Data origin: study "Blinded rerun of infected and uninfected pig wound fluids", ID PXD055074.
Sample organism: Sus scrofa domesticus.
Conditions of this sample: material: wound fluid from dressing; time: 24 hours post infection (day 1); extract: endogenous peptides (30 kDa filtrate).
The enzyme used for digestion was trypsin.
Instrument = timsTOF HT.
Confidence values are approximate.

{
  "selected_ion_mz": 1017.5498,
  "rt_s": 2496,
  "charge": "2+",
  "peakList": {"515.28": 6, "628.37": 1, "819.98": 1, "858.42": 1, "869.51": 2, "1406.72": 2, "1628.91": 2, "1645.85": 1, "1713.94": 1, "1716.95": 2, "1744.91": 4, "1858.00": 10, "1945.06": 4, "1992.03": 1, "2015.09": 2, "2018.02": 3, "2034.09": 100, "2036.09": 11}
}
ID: VADALTKAVGHLDDLPGALSA
Conf.: high
Competing matches: none in contention
Modified residues: none
Chemical formula: C89H148N24O30
Bond coverage: 6 of 20
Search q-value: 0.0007
Precursor neutral mass: 2033.085 Da
Annotated peaks: p (2034.09); b19 (1858.00); y6 (515.28); b18 (1744.91); b14 (1406.72); b9 (869.51); y7 (628.37); y9 (858.42)